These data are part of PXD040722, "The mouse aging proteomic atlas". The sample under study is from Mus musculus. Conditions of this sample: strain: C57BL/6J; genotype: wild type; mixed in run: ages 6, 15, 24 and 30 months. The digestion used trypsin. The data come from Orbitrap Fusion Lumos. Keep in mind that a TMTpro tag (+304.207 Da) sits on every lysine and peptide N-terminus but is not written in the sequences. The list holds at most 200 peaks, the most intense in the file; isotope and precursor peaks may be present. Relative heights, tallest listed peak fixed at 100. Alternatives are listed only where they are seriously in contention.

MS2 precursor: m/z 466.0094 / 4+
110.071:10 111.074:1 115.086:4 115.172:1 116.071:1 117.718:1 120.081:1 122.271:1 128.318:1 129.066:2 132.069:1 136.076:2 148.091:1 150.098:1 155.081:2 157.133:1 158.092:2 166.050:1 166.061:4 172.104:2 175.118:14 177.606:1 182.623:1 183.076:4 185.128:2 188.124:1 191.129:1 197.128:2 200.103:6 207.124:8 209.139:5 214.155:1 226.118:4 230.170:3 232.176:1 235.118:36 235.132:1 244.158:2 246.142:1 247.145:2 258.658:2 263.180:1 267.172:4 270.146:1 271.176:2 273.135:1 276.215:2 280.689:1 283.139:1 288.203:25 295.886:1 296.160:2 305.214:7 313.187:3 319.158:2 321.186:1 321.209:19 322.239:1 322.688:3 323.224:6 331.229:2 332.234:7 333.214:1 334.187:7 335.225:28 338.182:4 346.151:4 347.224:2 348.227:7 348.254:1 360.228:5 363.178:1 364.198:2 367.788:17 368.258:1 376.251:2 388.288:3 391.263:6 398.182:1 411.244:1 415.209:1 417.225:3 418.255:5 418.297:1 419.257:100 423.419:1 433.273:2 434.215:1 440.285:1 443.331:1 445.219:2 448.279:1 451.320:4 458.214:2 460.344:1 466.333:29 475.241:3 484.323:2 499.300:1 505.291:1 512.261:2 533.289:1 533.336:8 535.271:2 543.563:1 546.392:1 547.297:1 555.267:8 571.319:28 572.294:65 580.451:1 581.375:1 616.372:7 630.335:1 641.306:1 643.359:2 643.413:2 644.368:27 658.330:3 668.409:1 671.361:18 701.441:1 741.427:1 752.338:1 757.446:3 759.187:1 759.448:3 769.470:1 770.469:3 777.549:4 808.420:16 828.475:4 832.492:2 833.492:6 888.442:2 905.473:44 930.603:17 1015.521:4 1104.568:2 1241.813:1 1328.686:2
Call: GGPQIAQPHVPHYR - 0.99
Calculated mass: 1860.0079 Da; Error: +0.3 ppm; Matched intensity: 54%; Backbone bonds with an ion: 10 of 13; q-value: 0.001; Stretches of unproven order: G1-G2, P3-Q4, A6-Q7
Peaks accounted for:
* 175.118 = y1
* 338.182 = y2
* 475.241 = y3
* 572.294 = y4
* 671.361 = y5
* 808.420 = y6
* 270.146 = y6^3+
* 905.473 = y7
* 1104.568 = y9
* 419.257 = b2
* 644.368 = b4
* 757.446 = b5
* 158.092 = y1-NH3
* 458.214 = y3-NH3
* 555.267 = y4-NH3
* 888.442 = y7-NH3
* 1328.686 = y11-NH3
* 391.263 = a2
* 616.372 = a4
* 155.081 = int. GP
* 157.133 = int. IA-CO
* 185.128 = int. IA
* 197.128 = int. VP
* 200.103 = int. AQ
* 207.124 = int. PH-CO
* 226.118 = int. PQ
* 235.118 = int. PH
* 283.139 = int. GPQ
* 313.187 = int. QIA
* 334.187 = int. PHV
* 363.178 = int. QPH
* 398.182 = int. PHY
* 434.215 = int. AQPH
* 110.071 = imm. H
* 136.076 = imm. Y
* 305.214 = whole tag
* 111.074 = imm. H isotope